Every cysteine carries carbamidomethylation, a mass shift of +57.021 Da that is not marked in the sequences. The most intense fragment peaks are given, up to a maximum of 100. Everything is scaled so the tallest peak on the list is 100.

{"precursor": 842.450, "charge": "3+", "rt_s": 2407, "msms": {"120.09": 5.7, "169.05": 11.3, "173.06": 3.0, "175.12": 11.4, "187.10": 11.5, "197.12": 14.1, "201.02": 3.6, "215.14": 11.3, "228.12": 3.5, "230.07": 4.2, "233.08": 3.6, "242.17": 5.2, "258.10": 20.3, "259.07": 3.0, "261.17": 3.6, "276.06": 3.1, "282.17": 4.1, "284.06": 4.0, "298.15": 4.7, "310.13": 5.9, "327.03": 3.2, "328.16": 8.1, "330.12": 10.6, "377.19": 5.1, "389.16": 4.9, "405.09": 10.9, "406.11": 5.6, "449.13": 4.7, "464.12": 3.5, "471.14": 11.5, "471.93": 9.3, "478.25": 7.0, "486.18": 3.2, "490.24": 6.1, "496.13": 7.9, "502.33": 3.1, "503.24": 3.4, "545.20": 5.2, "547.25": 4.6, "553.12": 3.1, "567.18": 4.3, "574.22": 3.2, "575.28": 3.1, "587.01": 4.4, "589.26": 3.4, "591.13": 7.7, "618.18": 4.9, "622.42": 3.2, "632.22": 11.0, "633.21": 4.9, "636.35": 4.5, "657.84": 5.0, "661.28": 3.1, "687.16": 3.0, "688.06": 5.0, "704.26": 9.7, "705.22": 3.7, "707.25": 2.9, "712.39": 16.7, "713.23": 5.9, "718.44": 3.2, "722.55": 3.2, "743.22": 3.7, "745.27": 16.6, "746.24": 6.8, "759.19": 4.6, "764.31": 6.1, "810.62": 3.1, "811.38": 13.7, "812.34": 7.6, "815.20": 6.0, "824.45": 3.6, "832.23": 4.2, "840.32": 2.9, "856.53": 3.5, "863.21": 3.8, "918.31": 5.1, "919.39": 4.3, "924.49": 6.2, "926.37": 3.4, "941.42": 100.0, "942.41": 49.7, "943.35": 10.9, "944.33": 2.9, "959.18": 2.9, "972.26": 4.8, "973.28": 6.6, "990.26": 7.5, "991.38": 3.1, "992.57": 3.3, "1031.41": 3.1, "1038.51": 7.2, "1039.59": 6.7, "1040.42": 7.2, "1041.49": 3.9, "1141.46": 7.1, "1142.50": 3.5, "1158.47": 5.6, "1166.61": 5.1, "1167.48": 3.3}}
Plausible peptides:
* DVDFNLQGTPAILTVPVLSPCLR [99%]
Modifications: only the fixed ones
Chemical formula: C113H185N29O34S
Matched intensity: 45%
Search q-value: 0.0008
Residues whose order the peaks leave open: D1-V2, F4-N5, G8-T9, P10-A11, I12-T14, P16-V17, P20-L22
Matched peaks: 120.09 -> imm. F, 175.12 -> y1, 187.10 -> a2, 197.12 -> b2-H2O, 215.14 -> b2, 330.12 -> b3, 471.14 -> y8(2+), 545.20 -> y4, 591.13 -> b5, 632.22 -> y5, 633.21 -> y5 isotope, 704.26 -> b6, 705.22 -> b6 isotope, 745.27 -> y6, 746.24 -> y6 isotope, 832.23 -> b7, 941.42 -> y8, 942.41 -> y8 isotope, 990.26 -> b9, 991.38 -> b9 isotope, 1040.42 -> y9, 1041.49 -> y9 isotope, 1158.47 -> b11

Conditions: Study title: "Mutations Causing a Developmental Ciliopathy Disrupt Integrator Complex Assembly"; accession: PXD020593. Species listed for the study: Drosophila melanogaster and Homo sapiens. Protease for the digest: trypsin. Instrument of acquisition: Orbitrap Fusion. Fragments were measured at unit resolution, so match them within 0.5 m/z.